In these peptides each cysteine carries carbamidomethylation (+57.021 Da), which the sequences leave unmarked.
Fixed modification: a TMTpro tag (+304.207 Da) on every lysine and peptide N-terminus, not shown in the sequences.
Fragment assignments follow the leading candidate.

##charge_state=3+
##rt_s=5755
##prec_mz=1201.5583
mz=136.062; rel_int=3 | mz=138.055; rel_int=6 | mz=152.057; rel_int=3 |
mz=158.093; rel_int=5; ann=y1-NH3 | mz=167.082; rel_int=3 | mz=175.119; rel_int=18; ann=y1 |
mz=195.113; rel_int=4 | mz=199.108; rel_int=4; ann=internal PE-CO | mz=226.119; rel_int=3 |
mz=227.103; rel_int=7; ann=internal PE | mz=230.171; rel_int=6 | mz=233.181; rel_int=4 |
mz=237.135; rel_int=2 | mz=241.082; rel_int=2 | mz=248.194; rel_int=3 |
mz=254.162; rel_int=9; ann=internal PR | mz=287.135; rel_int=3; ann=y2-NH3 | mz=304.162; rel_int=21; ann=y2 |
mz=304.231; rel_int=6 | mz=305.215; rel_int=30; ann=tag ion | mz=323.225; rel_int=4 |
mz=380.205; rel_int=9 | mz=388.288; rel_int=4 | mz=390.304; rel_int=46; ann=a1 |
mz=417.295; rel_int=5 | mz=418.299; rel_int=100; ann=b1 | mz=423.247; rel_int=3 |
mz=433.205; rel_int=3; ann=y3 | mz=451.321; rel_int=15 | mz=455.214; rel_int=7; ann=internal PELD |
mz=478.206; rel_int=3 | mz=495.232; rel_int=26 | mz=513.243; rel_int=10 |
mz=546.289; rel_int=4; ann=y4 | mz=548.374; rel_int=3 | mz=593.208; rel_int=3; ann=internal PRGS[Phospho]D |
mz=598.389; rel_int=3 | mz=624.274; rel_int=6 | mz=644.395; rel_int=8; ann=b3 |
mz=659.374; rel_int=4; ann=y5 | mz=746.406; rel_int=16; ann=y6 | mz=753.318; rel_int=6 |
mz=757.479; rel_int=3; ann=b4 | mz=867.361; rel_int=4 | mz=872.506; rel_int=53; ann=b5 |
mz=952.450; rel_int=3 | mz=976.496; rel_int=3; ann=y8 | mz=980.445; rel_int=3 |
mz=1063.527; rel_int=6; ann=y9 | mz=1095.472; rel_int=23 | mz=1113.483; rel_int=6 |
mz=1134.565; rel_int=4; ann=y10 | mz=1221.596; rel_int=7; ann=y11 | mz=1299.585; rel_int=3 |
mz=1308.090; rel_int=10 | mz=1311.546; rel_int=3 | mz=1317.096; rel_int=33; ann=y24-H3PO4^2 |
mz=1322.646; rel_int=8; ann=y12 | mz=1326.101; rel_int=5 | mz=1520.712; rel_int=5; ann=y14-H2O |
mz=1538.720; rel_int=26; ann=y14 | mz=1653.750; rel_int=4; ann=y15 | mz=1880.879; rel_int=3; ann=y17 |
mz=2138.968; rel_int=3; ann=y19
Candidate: LPELDPRGS[Phospho]DEENLDSETSASTESLLEER
Estimated confidence: firm, 99%
Modified residues: phosphorylation on S9
Elemental formula: C139[13C]7H238N37[15N]2O64P
Theoretical neutral mass: 3601.6481 Da
Share of listed intensity explained: 69%
Taxon: Mus musculus
Order not shown by the fragments: P2-E3, P6-D10, N13-L14, S16-E17, T22-E23

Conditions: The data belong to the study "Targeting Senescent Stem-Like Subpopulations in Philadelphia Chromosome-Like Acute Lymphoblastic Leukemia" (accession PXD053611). Organism: Mus musculus. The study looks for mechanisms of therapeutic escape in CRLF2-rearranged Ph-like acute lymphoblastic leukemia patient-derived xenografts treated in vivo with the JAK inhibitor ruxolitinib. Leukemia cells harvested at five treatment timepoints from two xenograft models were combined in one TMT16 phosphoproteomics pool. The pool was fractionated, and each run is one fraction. Cells were lysed, digested, desalted and labelled with TMT16, then pooled. The pool was separated by high-pH HPLC into 40 fractions concatenated to 20. Phosphopeptides were enriched with TiO2 and analysed on a Q Exactive HF. Proteolysis was carried out with trypsin. Acquired on Q Exactive HF with HCD.